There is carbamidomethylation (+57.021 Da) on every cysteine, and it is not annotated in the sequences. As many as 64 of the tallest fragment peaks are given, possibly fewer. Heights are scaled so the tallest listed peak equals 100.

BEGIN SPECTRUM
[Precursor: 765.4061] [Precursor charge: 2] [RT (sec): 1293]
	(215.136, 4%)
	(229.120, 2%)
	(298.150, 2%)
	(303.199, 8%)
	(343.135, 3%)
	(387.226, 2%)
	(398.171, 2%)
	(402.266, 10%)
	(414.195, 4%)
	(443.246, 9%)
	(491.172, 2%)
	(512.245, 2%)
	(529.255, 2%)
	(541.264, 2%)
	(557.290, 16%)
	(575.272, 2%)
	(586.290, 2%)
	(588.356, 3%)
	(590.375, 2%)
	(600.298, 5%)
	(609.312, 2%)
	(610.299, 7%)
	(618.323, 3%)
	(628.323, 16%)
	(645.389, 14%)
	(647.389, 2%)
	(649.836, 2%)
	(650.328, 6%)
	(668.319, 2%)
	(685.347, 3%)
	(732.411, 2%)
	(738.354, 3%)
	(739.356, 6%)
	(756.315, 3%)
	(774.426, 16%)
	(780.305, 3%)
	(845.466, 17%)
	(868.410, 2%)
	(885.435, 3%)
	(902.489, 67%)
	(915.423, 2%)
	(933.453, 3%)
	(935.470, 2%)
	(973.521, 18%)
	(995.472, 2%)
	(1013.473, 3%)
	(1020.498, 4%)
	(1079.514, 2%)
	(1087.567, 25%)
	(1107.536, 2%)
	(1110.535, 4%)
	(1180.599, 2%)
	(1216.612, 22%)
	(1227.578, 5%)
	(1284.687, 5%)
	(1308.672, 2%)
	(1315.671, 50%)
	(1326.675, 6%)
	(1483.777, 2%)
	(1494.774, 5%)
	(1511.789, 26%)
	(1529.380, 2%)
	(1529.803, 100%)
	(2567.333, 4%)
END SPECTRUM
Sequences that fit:
  TIVENAGAEGSVVVGK: 0.99
Modified residues: none; Theoretical neutral mass: 1528.8097 Da; Matched intensity: 77%; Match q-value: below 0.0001; Protein: Heat shock protein 60 (PDIGIT_LOCUS6736, A0A9W4UG47); Residues: 486-501; Taxon: Periconia digitata; Order not shown by the fragments: T1-I2, S11-V12, G15-K16
Assignments:
303.199: y3
402.266: y4
588.356: y6
645.389: y7
774.426: y8
845.466: y9
902.489: y10
973.521: y11
1087.567: y12
1216.612: y13
1315.671: y14
215.136: b2
443.246: b4
557.290: b5
628.323: b6
685.347: b7
885.435: b9
1326.675: b14
600.298: y13-NH3(2+)
649.836: y14-NH3(2+)
668.319: b7-NH3
739.356: b8-NH3
868.410: b9-NH3
1110.535: b12-H2O
1308.672: b14-H2O
1529.803: precursor
414.195: internal VENA

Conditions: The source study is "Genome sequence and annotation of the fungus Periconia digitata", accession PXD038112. Organism: Periconia digitata. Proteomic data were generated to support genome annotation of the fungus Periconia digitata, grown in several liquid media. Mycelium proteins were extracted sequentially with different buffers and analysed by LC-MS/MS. Recorded for this sample: strain: Y3 (CNCM I-4278); material: mycelium. Enzymatic digestion was performed using trypsin. What were the spectra measured on? timsTOF Pro.